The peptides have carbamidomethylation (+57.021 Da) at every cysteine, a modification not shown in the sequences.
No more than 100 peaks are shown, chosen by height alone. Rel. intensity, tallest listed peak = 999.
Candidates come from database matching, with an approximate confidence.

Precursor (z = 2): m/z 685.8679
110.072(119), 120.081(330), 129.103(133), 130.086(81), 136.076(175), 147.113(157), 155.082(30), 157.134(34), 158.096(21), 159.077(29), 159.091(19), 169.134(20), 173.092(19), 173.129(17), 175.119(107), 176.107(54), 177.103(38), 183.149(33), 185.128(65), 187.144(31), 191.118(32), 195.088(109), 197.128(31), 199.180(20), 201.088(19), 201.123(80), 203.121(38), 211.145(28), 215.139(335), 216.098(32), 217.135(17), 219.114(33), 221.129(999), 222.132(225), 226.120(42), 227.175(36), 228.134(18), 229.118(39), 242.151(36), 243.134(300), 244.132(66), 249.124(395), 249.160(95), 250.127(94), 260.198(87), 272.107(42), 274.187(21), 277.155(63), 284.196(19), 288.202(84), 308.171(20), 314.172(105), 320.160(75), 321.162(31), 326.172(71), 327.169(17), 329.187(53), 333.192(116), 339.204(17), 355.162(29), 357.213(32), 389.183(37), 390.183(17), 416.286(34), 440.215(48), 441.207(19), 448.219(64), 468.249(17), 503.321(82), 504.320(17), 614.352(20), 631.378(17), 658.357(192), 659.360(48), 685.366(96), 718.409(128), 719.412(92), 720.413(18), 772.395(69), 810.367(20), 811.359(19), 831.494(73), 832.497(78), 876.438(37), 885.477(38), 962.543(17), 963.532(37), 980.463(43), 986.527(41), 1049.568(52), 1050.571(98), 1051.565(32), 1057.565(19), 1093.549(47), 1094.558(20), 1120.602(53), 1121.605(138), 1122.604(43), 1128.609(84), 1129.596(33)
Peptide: IEAATLNPIDWK (confident, 99%)
Modifications: none; Elemental formula: C63H99N15O19; Precursor error: -2.1 ppm; Share of listed intensity explained: 26%; Backbone bonds with an ion: 9 of 11; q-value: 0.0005; Precursor neutral mass: 1369.721 Da; Residues whose order the peaks leave open: I1-E2, P8-I9
Peak identities: 129.10 y1-H2O+, 130.09 y1-NH3+, 147.11 y1+, 159.09 imm(W), 215.14 a2+, 243.13 b2+, 314.17 b3+, 326.17 PID internal, 333.19 y2+, 357.21 AATL internal, 440.22 NPID internal, 448.22 y3+, 468.25 b5-H2O+, 658.36 y5+, 659.36 y5+ 13C, 772.40 y6+, 885.48 y7+, 986.53 y8+, 1057.57 y9+, 1128.61 y10+

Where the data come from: The digestion used trypsin. The spectra were recorded on Q Exactive.